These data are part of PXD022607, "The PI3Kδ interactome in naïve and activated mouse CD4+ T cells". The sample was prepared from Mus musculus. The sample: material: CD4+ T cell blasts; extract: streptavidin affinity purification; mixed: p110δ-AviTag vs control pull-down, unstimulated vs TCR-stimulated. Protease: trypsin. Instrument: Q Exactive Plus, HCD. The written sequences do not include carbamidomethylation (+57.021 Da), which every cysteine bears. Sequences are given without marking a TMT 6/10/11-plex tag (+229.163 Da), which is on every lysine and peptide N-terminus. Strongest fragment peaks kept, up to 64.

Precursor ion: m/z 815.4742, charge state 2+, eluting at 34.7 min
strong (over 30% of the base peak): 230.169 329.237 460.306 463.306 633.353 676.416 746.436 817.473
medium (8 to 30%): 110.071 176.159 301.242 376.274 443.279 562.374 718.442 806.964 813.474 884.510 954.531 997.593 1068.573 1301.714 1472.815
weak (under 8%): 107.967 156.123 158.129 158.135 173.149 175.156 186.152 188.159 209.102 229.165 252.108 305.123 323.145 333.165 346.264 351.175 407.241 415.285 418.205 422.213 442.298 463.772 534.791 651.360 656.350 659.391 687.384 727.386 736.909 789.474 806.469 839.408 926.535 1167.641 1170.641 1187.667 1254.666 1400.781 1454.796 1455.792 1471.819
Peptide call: VNW[+3.9949]LAHNVSK
Match probability: 90%
Formula: C68[13C]8H122N18[15N]2O19 | Theoretical neutral mass: 1628.9404 Da | Order not fixed by the main ion series: none
Fragment ions: 230.169 = intact tag; 633.353 = b(3); 463.306 = y(2); 676.416 = y(4); 746.436 = b(4); 329.237 = b(1); 817.473 = b(5); 813.474 = y(5); 884.510 = y(6); 301.242 = a(1); 376.274 = y(1); 562.374 = y(3); 443.279 = b(2); 806.964 = p-NH3(2+); 718.442 = a(4); 954.531 = b(6); 1068.573 = b(7); 110.071 = H immonium; 1301.714 = y(9); 997.593 = y(7); 252.108 = internal-HN; 806.469 = p-H2O(2+); 926.535 = a(6); 1167.641 = b(8); 1170.641 = y(8)-NH3; 209.102 = internal-AH; 305.123 = internal-NW[+3.9949]; 323.145 = internal-AHN; 659.391 = y(4)-NH3; 534.791 = b(7)(2+); 418.205 = internal-NW[+3.9949]L; 351.175 = internal-HNV; 651.360 = y(9)(2+); 789.474 = a(5); 407.241 = y(5)(2+); 415.285 = a(2); 1187.667 = y(8); 422.213 = internal-AHNV; 1254.666 = b(9)